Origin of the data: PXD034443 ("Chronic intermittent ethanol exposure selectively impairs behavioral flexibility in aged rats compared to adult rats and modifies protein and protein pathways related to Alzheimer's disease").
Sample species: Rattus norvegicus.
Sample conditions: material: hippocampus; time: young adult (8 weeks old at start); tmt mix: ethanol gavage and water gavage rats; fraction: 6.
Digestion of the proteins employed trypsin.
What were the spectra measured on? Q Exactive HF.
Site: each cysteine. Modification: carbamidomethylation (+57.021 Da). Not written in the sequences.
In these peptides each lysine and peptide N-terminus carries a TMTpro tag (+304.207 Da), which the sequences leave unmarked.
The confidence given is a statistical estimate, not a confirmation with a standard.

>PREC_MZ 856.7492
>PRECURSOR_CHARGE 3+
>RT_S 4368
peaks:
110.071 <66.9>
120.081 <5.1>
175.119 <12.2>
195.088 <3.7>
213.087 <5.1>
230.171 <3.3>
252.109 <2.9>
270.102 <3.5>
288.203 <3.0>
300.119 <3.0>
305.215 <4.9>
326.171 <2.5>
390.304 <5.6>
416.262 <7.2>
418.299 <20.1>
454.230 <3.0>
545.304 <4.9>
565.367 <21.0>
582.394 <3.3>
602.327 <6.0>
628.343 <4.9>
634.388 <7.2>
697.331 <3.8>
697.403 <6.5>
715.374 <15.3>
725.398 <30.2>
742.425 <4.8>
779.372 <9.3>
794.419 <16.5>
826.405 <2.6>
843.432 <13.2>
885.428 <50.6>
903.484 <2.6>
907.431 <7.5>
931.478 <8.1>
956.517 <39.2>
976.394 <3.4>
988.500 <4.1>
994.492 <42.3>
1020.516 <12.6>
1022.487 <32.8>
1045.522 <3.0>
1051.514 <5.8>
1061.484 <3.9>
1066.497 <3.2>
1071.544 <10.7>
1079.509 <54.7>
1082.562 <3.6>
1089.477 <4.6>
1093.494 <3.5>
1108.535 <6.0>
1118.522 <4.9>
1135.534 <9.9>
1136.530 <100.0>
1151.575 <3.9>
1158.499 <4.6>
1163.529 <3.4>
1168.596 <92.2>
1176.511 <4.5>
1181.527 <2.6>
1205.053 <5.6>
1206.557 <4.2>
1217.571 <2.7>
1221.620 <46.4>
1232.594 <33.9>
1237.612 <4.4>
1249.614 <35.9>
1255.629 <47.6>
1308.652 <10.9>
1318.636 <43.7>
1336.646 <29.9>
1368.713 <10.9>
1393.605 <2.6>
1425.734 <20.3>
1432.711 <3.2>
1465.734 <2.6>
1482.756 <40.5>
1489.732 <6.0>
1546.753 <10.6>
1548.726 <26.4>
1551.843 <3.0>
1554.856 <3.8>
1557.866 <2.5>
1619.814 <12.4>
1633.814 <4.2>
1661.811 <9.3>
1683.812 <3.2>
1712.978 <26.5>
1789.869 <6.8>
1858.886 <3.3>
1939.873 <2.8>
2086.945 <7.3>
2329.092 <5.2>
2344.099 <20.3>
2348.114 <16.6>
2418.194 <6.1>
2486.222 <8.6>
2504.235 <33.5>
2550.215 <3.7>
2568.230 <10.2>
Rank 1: IFCCHGGLSPDLQSM[+15.9949]EQIR
Certainty: secure
Mods: oxidation on M15; Formula: C102[13C]7H175N29[15N]2O34S3; Theoretical neutral mass: 2567.2255 Da; Error: +0.1 ppm; Intensity explained: 81%; Backbone bonds with an ion: 17 of 18; Measured neutral mass: 2567.226 Da
Peak labels: 110.071: imm(H), 120.081: imm(F), 175.119: y1, 195.088: int(HG), 213.087: int(PD), 252.109: int(HGG), 288.203: y2, 300.119: int(SPD), 305.215: cleaved tag, 326.171: int(PDL), 390.304: a1, 416.262: y3, 418.299: b1, 454.230: int(PDLQ), 545.304: y4, 565.367: b2, 628.343: y5-CH4SO, 697.403: a3, 715.374: y6-CH4SO, 725.398: b3, 779.372: y6, 843.432: y7-CH4SO, 885.428: b4, 907.431: y7, 956.517: y8-CH4SO, 994.492: a5, 1020.516: y8, 1022.487: b5, 1051.514: a6, 1071.544: y9-CH4SO, 1079.509: b6, 1108.535: a7, 1118.522: b7-H2O, 1135.534: y9, 1136.530: b7, 1168.596: y10-CH4SO, 1221.620: a8, 1232.594: y10, 1249.614: b8, 1255.629: y11-CH4SO, 1308.652: a9, 1318.636: b9-H2O, 1336.646: b9, 1368.713: y12-CH4SO, 1425.734: y13-CH4SO, 1432.711: y12, 1482.756: y14-CH4SO, 1489.732: y13, 1546.753: y14, 1548.726: b11, 1619.814: y15-CH4SO, 1633.814: a12, 1661.811: b12, 1683.812: y15, 1789.869: b13, 1858.886: b14-H2O, 1939.873: y17-CH4SO, 2086.945: y18-CH4SO, 2568.230: prec